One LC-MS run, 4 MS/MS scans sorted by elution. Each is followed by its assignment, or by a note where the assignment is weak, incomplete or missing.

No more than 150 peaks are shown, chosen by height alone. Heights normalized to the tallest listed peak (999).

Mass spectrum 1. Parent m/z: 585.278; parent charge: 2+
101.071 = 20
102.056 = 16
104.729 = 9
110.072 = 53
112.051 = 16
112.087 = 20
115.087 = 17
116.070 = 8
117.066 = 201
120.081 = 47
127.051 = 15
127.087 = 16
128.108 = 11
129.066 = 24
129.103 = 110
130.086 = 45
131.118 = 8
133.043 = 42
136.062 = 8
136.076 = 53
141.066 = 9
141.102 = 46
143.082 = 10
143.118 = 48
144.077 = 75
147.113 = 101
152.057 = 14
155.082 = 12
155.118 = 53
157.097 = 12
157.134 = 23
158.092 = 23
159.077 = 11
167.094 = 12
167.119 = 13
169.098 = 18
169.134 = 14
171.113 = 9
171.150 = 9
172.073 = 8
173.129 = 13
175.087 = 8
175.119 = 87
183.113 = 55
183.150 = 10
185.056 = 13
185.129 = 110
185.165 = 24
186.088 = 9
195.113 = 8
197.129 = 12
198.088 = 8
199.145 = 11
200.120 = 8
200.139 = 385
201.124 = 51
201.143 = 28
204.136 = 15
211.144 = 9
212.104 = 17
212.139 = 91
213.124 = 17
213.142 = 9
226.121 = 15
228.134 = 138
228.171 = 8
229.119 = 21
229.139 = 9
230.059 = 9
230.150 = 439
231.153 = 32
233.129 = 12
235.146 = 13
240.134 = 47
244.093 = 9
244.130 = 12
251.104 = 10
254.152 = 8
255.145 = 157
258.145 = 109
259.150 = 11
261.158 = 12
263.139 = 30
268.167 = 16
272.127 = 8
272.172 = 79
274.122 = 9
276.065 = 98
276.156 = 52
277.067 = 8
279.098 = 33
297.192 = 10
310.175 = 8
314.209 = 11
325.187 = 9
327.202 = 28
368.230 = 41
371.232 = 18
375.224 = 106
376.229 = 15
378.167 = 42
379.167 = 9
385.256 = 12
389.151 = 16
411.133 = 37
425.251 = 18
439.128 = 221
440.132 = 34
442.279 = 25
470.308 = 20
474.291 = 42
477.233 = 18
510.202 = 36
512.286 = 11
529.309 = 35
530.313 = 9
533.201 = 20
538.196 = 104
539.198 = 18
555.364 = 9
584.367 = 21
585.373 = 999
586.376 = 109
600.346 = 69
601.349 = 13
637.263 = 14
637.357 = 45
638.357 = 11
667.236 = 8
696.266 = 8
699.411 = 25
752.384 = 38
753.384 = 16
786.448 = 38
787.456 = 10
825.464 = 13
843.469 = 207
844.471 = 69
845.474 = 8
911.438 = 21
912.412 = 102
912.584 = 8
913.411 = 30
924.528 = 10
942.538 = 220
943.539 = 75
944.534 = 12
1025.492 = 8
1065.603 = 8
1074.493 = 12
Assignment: (+57.02)-SLC(+57.02)DYVVEK
Match confidence: 75%
Could also be: none close
Marked peaks: y1 at 147.113, y2 at 276.156, y3 at 375.224, y4 at 474.291, y5 at 637.357, y6 at 752.384, y7 at 912.412, y8 at 1025.492, b2 at 258.145, b4 at 533.201, b5 at 696.266, y1-H2O at 129.103, y1-NH3 at 130.086, y5-H2O++ at 310.175, b2-H2O at 240.134, a1 at 117.066, a2 at 230.150, internal DYV at 378.167, internal LC(+57.02)D at 389.151, internal C(+57.02)DY at 439.128, internal DYVV at 477.233, internal C(+57.02)DYV at 538.196, immonium E at 102.056, immonium C(cam) at 133.043, immonium Y at 136.076, a2 isotope at 231.153, b2 isotope at 259.150, y3 isotope at 376.229, internal DYV isotope at 379.167, internal C(+57.02)DY isotope at 440.132, internal C(+57.02)DYV isotope at 539.198, y5 isotope at 638.357, y6 isotope at 753.384, y7 isotope at 913.411

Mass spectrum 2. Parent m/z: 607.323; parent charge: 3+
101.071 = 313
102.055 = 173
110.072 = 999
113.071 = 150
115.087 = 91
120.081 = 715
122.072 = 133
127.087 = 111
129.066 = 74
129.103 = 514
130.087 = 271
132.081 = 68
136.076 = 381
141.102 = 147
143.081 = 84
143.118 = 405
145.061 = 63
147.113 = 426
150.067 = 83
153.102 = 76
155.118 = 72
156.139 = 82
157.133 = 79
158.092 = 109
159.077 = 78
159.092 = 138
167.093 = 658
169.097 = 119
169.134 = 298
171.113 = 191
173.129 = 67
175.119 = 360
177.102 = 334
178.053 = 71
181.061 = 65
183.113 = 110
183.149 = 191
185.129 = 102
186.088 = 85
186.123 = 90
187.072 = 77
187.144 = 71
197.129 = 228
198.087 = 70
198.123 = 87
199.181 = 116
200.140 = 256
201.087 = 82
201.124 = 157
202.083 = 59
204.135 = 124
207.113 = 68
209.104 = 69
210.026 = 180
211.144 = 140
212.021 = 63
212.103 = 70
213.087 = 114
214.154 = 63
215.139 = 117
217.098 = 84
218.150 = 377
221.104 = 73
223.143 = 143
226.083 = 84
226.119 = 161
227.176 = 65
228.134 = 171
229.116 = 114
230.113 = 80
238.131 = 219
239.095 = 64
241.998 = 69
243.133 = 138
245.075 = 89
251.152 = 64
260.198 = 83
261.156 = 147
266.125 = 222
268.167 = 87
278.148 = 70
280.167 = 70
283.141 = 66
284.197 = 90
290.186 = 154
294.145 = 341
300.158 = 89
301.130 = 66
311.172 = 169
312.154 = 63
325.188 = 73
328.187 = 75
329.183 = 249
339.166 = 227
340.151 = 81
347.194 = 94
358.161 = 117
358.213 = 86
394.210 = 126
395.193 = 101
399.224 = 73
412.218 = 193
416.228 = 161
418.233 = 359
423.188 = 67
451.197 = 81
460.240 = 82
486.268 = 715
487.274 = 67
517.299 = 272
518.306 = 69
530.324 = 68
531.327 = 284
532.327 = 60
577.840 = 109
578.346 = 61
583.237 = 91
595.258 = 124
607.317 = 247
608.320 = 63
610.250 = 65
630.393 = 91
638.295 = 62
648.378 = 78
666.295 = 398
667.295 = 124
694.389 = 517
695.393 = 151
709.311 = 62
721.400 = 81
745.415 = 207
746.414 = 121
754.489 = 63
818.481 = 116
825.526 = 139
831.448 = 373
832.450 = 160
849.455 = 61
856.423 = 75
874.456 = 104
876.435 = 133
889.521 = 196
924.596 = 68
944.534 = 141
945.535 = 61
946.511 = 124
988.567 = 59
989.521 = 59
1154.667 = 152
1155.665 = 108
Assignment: (+57.02)-HAANSGAPLLHYLTAAR
Match confidence: 45%
Could also be: H(+57.02)AANSGAPLLHYLTAAR (confidence 25%)
Marked peaks under the best match: y1 at 175.119, y5 at 531.327, y6 at 694.389, y7 at 831.448, y7++ at 416.228, y8 at 944.534, y10 at 1154.667, y10++ at 577.840, b2 at 266.125, b6 at 595.258, b7 at 666.295, b9 at 876.435, b10 at 989.521, y1-NH3 at 158.092, b4-H2O++ at 217.098, a1 at 167.093, a2 at 238.131, internal GAP at 226.119, immonium H at 110.072, immonium Y at 136.076, y5 isotope at 532.327, y10++ isotope at 578.346, b7 isotope at 667.295, y6 isotope at 695.393, y7 isotope at 832.450, y8 isotope at 945.535, y10 isotope at 1155.665

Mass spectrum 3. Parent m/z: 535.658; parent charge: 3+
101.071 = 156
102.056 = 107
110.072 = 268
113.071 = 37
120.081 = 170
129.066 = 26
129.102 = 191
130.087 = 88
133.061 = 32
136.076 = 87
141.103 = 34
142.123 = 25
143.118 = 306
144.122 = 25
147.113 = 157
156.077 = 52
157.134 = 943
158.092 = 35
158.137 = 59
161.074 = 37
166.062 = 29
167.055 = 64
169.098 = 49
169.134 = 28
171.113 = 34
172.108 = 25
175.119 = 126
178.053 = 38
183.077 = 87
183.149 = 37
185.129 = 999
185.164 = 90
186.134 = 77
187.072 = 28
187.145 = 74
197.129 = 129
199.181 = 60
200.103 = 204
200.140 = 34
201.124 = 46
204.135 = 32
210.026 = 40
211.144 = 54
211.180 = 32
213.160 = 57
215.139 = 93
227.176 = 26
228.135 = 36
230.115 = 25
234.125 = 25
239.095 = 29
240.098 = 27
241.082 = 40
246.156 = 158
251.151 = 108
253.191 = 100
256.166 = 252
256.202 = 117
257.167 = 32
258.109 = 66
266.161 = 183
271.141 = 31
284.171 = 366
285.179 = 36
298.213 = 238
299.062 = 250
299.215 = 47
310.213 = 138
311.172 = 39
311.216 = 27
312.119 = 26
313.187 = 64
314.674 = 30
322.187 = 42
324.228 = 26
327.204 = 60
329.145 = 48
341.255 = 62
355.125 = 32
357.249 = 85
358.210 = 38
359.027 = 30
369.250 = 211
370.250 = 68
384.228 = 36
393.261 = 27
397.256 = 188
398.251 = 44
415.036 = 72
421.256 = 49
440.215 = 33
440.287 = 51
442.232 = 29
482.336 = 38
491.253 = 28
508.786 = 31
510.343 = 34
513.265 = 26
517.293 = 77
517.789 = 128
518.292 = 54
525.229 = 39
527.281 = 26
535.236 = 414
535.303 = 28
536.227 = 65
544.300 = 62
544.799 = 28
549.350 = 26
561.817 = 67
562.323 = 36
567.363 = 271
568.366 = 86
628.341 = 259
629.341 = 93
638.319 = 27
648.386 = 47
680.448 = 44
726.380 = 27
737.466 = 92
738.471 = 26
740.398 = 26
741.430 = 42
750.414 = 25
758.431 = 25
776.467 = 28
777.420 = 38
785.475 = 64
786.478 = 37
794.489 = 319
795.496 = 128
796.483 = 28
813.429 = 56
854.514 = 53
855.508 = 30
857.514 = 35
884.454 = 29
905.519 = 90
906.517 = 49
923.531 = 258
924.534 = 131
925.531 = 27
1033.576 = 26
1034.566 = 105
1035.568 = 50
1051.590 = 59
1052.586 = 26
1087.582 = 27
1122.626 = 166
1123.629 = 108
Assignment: LAIAIAQEGGIGIIHK with an M+1 precursor
Match confidence: 99%
Could also be: none close
Molecular formula: C73H126N20O20
Explained intensity: 62%
Marked peaks: y1 at 147.113, y2 at 284.171, y3 at 397.256, y4 at 510.343, y5 at 567.363, y6 at 680.448, y7 at 737.466, y8 at 794.489, y9 at 923.531, y10 at 1051.590, y11 at 1122.626, y11++ at 561.817, b2 at 185.129, b3 at 298.213, b4 at 369.250, b5 at 482.336, y1-H2O at 129.102, y1-NH3 at 130.087, y2-H2O at 266.161, y9-H2O at 905.519, y10-H2O at 1033.576, y10-NH3 at 1034.566, y10-H2O++ at 517.293, y10-NH3++ at 517.789, a2 at 157.134, a4 at 341.255, internal GI-CO at 143.118, internal GI at 171.113, internal AQ-CO at 172.108, internal EG at 187.072, internal II-CO at 199.181, internal AQ at 200.103, internal II at 227.176, internal GGI at 228.135, internal QE-CO at 230.115, internal QE-H2O at 240.098, internal IH at 251.151, internal AIA at 256.166, internal QE at 258.109, internal IAQ at 313.187, internal AQE at 329.145, internal GIIH at 421.256, internal IAQE at 442.232, immonium Q at 101.071, immonium E at 102.056, immonium H at 110.072, internal GI-CO isotope at 144.122, a2 isotope at 158.137, b2 isotope at 186.134, internal AIA isotope at 257.167, b3 isotope at 299.215, b4 isotope at 370.250, y10-NH3++ isotope at 518.292, y11++ isotope at 562.323, y5 isotope at 568.366, y7 isotope at 738.471, y8 isotope at 795.496, y9-H2O isotope at 906.517, y9 isotope at 924.534, y9 2nd isotope at 925.531, y10-NH3 isotope at 1035.568, y10 isotope at 1052.586, y11 isotope at 1123.629

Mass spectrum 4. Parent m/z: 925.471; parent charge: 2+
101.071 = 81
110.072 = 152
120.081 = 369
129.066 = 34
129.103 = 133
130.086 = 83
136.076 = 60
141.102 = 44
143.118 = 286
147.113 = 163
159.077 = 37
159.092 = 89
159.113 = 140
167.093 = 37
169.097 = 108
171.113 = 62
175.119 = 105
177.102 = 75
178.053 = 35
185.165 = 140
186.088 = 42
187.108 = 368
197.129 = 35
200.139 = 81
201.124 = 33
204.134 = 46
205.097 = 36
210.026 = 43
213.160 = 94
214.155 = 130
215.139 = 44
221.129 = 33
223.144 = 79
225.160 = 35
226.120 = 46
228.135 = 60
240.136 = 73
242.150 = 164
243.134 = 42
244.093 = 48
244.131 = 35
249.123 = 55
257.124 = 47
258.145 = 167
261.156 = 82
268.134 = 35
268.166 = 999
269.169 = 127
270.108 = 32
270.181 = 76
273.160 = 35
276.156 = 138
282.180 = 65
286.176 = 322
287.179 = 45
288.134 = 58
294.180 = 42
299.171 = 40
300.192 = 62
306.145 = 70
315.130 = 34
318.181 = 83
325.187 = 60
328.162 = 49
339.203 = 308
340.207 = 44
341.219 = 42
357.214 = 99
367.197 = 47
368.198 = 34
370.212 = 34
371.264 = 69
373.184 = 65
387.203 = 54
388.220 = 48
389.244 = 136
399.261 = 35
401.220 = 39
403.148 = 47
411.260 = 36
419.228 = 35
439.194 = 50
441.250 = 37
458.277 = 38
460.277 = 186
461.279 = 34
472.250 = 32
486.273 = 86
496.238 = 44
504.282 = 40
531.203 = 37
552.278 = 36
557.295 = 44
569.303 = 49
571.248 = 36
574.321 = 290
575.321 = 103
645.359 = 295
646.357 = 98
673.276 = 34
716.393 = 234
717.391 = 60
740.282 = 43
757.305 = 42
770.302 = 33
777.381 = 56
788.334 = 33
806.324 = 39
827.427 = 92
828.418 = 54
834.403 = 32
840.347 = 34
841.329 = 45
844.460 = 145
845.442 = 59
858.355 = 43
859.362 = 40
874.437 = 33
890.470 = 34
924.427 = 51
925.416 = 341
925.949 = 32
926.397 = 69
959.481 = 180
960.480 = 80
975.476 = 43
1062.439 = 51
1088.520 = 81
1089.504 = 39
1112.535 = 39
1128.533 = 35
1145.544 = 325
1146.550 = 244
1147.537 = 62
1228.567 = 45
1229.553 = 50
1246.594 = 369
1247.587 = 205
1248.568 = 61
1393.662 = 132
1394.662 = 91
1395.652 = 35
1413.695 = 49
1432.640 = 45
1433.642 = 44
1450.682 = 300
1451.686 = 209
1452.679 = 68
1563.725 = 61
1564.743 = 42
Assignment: VSVLGFTGEDQAANALEK with an M+1 precursor
Match confidence: 99%
Could also be: none close
Molecular formula: C80H129N21O29
Explained intensity: 66%
Marked peaks: y1 at 147.113, y2 at 276.156, y3 at 389.244, y4 at 460.277, y5 at 574.321, y6 at 645.359, y7 at 716.393, y8 at 844.460, y9 at 959.481, y10 at 1088.520, y11 at 1145.544, y12 at 1246.594, y13 at 1393.662, y14 at 1450.682, b2 at 187.108, b3 at 286.176, b4 at 399.261, b9 at 890.470, y1-H2O at 129.103, y1-NH3 at 130.086, y2-H2O at 258.145, y5-NH3 at 557.295, y8-NH3 at 827.427, b2-H2O at 169.097, b3-H2O at 268.166, a2 at 159.113, a4 at 371.264, internal LG-CO at 143.118, internal TG at 159.077, internal LG at 171.113, internal GF-CO at 177.102, internal VL-CO at 185.165, internal AN at 186.088, internal GF at 205.097, internal VL at 213.160, internal LE-CO at 215.139, internal FT-CO at 221.129, internal LE at 243.134, internal DQ at 244.093, internal FT at 249.123, internal AAN at 257.124, internal VLG at 270.181, internal SVL-H2O at 282.180, internal GFT-H2O at 288.134, internal NAL at 299.171, internal SVL at 300.192, internal GFT at 306.145, internal DQA at 315.130, internal LGF at 318.181, internal AANA at 328.162, internal SVLG at 357.214, internal ANAL at 370.212, internal TGED at 403.148, internal LGFT at 419.228, immonium Q at 101.071, immonium F at 120.081, b3-H2O isotope at 269.169, b3 isotope at 287.179, y4 isotope at 461.279, y5 isotope at 575.321, y6 isotope at 646.357, y7 isotope at 717.391, y9 isotope at 960.480, y11 isotope at 1146.550, y12 isotope at 1247.587, y13 isotope at 1394.662, y14 isotope at 1451.686, y14 2nd isotope at 1452.679

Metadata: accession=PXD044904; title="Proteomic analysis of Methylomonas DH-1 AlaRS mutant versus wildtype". Material from Methylomonas sp. was analysed. Recorded for this sample: strain: DH-1; material: cells; medium: nitrate mineral salts medium with 20% methane. Digestion enzyme: trypsin. The peptide ions were fragmented by HCD; the mass spectrometer was Q Exactive Plus.